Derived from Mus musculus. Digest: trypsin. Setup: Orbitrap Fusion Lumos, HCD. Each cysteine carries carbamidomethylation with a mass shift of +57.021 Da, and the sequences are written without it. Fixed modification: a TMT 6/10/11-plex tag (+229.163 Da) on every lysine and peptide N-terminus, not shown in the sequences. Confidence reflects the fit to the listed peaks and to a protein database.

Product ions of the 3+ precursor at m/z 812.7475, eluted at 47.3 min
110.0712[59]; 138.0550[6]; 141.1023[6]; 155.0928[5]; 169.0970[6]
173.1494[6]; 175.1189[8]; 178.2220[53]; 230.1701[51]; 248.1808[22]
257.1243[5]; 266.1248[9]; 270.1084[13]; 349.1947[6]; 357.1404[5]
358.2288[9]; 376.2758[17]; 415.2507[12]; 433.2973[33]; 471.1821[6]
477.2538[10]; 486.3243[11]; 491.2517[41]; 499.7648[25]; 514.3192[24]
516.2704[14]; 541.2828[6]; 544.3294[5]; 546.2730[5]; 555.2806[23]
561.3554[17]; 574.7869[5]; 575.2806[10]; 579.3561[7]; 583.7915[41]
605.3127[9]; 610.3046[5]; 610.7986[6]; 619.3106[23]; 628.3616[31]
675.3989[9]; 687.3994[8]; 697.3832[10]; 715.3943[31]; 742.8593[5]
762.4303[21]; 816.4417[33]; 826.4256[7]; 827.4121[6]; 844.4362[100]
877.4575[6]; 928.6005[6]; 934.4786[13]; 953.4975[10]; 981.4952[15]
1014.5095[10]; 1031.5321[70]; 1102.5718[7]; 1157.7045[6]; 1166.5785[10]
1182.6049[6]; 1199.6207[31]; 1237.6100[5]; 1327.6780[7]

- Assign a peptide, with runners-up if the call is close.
  GAGVNSEHQGAPAPGDSNQGK
Chance of being right: 0.99
Runners-up: none found

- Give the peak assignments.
  110.0712: immonium H, 141.1023: int. AP-CO, 169.0970: int. AP, 230.1701: tag ion, 257.1243: int. QGA, 266.1248: int. HQ, 270.1084: int. PGD, 357.1404: int. PGDS, 358.2288: b2, 376.2758: y1, 415.2507: b3, 433.2973: y2, 471.1821: int. PGDSN, 486.3243: a4, 491.2517: b8(2+), 514.3192: b4, 516.2704: y8(2+), 544.3294: y3-NH3, 546.2730: b9-H2O(2+), 555.2806: b9(2+), 561.3554: y3, 574.7869: b10-H2O(2+), 575.2806: b10-NH3(2+), 583.7915: b10(2+), 610.3046: b11-H2O(2+), 610.7986: b11-NH3(2+), 619.3106: b11(2+), 628.3616: b5, 675.3989: y4, 687.3994: a6, 697.3832: b6-H2O, 715.3943: b6, 762.4303: y5, 816.4417: a7, 826.4256: b7-H2O, 827.4121: b7-NH3, 844.4362: b7, 877.4575: y6, 934.4786: y7, 953.4975: a8, 981.4952: b8, 1014.5095: y8-NH3, 1031.5321: y8, 1102.5718: y9, 1166.5785: b10, 1182.6049: y10-NH3, 1199.6207: y10, 1237.6100: b11, 1327.6780: y12

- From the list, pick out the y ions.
  y1, y2, y3, y4, y5, y6, y7, y8, y9, y10 and y12.